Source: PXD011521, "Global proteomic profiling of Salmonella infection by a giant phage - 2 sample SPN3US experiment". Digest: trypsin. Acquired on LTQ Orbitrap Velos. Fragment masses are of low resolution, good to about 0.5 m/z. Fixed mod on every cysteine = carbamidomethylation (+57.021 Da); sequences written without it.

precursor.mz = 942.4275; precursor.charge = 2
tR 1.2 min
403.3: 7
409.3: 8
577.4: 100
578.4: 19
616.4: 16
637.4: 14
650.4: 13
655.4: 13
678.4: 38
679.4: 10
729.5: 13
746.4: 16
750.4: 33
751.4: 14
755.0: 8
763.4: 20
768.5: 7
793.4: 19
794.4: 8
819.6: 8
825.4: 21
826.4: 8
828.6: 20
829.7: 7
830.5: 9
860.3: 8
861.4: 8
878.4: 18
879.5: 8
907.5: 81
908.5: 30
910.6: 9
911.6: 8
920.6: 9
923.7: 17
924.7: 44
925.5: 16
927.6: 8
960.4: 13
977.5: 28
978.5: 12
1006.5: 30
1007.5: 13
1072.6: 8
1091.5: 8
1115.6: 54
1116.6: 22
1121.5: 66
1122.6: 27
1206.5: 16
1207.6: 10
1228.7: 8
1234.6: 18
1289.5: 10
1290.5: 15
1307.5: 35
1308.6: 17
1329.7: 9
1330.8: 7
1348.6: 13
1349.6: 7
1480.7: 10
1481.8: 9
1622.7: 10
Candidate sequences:
  LDFCNLDVNDTPAFSR - 0.99
Mods: only the fixed ones; Molecular formula: C81H122N22O28S; Precursor error: -6.1 ppm; Intensity explained: 65%; Cleavages seen: 12 of 15; Measured neutral mass: 1882.840 Da
Ion assignments: 409.3 = y3, 577.4 = y5, 578.4 = y5 13C, 650.4 = b5, 678.4 = y6, 679.4 = y6 13C, 746.4 = b6-NH3, 755.0 = y13++, 763.4 = b6, 793.4 = y7, 794.4 = y7 13C, 828.6 = y14++, 860.3 = b7-H2O, 861.4 = b7-NH3, 878.4 = b7, 879.5 = b7 13C, 907.5 = y8, 908.5 = y8 13C, 960.4 = b8-NH3, 977.5 = b8, 978.5 = b8 13C, 1006.5 = y9, 1007.5 = y9 13C, 1091.5 = b9, 1121.5 = y10, 1122.6 = y10 13C, 1206.5 = b10, 1207.6 = b10 13C, 1234.6 = y11, 1289.5 = b11-H2O, 1290.5 = b11-NH3, 1307.5 = b11, 1308.6 = b11 13C, 1348.6 = y12, 1349.6 = y12 13C, 1622.7 = b14